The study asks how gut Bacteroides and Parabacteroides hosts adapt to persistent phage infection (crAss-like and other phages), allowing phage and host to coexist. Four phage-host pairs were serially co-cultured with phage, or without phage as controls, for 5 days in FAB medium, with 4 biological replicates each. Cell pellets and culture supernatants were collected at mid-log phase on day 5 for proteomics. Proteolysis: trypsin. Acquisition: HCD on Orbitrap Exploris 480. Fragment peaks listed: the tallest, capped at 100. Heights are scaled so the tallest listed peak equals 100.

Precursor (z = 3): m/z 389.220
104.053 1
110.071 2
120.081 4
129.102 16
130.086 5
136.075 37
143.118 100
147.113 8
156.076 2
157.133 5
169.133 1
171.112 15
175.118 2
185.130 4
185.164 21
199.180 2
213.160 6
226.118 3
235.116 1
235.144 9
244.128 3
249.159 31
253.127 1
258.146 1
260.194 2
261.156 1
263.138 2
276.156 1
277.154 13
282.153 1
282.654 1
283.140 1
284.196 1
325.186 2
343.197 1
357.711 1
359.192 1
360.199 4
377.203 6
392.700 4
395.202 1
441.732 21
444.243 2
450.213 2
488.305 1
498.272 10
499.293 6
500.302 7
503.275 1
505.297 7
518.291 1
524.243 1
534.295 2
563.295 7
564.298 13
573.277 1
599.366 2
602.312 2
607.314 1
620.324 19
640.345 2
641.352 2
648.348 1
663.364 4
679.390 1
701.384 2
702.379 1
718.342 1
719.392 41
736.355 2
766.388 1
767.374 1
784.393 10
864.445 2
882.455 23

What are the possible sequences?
{"GIIYVDKTEK": 0.99}

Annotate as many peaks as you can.
129.102 [y1-H2O], 130.086 [y1-NH3], 136.075 [imm Y], 143.118 [a2], 147.113 [y1], 171.112 [b2], 235.144 [internal YV-CO], 244.128 [internal DK], 249.159 [internal IY-CO], 258.146 [y2-H2O], 263.138 [internal YV], 276.156 [y2], 277.154 [internal IY], 284.196 [b3], 343.197 [internal VDK], 359.192 [y3-H2O], 360.199 [y6++], 377.203 [y3], 441.732 [y7++], 444.243 [internal VDKT], 498.272 [y8++], 505.297 [y4], 602.312 [y5-H2O], 620.324 [y5], 701.384 [y6-H2O], 719.392 [y6], 864.445 [y7-H2O], 882.455 [y7]

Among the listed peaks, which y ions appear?
y1, y2, y3, y4, y5, y6, y7 and y8.

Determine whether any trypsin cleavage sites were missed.
The missed-cleavage count is 1, with no cut after K7.

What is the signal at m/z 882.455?
The signal at m/z 882.455 corresponds to y7, namely the last 7 residues (YVDKTEK), charge 1+.